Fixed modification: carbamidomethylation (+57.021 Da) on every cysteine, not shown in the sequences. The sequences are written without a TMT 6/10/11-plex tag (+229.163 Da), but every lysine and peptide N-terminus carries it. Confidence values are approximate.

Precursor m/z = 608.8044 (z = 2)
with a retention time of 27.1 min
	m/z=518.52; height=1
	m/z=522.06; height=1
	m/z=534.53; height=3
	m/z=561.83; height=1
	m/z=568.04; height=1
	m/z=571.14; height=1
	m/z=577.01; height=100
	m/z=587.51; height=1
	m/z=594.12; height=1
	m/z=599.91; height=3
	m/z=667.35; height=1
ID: GFCM[Oxidation]STLR
Chance of being right: 0.60
Observed mass: 1215.594 Da
Assigned peaks: p-H2O++ 599.91

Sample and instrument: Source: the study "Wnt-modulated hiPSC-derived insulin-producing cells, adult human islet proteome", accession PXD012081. The biological material was derived from Homo sapiens. Experimental condition: run type: fraction series; material: hiPSC-derived pancreatic endocrine cells and adult pancreatic islets (mixed in TMT pool); extract: basic pH reversed-phase peptide fraction. Protein cleavage by trypsin. Mass spectrometer: Orbitrap Fusion. Fragmentation method: CID. Fragment masses are of low resolution, good to about 0.5 m/z.